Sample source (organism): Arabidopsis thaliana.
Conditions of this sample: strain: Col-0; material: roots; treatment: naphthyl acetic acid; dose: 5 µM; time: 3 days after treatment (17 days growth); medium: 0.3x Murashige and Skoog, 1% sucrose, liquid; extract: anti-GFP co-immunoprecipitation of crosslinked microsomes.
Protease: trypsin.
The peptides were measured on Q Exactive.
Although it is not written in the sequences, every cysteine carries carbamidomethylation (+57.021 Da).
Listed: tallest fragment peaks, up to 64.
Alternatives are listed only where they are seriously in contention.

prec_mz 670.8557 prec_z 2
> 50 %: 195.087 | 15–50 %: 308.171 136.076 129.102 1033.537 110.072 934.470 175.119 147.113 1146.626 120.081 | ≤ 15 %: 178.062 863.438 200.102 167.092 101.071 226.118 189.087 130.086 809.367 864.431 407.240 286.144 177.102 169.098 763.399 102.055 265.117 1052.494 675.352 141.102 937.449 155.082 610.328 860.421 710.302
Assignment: GHIVATSPAFANR (prob. 99%)
Molecular formula: C59H93N19O17 | Calculated monoisotopic mass: 1339.6997 Da | Error: -2.1 ppm | Matched intensity: 66% | Cleavages seen: 7 of 12 | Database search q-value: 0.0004 | Order taken from the database: G1-H2, T6-S7, A9-N12
Ion assignments: 195.087 -> b2+; 308.171 -> b3+; 1033.537 -> y10+; 110.072 -> immonium H; 934.470 -> y9+; 175.119 -> y1+; 1146.626 -> y11+; 120.081 -> immonium F; 863.438 -> y8+; 167.092 -> a2+; 189.087 -> int TS; 407.240 -> b4+; 169.098 -> int PA; 763.399 -> b8+; 675.352 -> y6+; 141.102 -> int PA-CO